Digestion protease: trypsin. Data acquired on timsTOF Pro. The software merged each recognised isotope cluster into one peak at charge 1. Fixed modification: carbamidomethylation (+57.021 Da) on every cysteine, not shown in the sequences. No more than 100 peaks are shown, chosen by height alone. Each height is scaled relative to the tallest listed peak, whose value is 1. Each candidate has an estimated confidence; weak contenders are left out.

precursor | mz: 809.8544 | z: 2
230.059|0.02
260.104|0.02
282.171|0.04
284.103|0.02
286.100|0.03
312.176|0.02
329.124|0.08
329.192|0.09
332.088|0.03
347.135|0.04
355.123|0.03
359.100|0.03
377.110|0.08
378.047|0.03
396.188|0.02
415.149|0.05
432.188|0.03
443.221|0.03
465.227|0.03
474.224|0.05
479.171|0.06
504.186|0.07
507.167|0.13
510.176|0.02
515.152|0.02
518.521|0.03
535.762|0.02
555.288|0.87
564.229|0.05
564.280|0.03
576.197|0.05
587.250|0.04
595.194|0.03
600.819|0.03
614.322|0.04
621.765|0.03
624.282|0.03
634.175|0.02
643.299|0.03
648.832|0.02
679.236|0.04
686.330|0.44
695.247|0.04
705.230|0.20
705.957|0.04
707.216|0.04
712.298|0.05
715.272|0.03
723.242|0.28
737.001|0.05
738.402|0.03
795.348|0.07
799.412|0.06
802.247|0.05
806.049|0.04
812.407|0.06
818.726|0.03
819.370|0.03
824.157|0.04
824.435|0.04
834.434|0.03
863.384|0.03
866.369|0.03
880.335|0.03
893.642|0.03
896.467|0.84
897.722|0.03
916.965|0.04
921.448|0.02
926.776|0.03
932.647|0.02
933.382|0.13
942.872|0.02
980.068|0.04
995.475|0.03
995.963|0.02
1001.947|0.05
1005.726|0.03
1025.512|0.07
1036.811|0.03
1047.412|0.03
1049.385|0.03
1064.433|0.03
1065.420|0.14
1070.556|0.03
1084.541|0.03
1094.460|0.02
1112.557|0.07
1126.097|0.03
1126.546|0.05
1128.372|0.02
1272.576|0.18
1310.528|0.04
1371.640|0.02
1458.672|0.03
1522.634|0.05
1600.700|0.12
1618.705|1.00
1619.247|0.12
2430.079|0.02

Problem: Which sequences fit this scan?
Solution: CSVCSEPIMPEPGR, 0.99

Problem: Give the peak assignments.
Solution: 1618.705 parent, 555.288 y5, 896.467 y8, 686.330 y6, 723.242 b6, 705.230 b6-H2O, 1272.576 y11, 933.382 b8, 507.167 b4, 329.192 y3, 329.124 b3-H2O, 377.110 internal-CSE, 1025.512 y9, 1112.557 y10, 479.171 a4, 799.412 y7, 576.197 b5-H2O, 347.135 b3, 695.247 a6, 1064.433 b9, 359.100 internal-CSE-H2O, 1458.672 y13, 230.059 b2-H2O, 260.104 internal-VC, 1371.640 y12

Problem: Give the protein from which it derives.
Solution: Zyxin (ZYX, Q15942), residues 504 to 517.

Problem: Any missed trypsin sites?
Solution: No missed sites.

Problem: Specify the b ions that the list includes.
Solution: b3, b4, b6, b8 and b9.

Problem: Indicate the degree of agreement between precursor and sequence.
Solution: From the calculated m/z, 809.8547, an error of -0.4 ppm follows.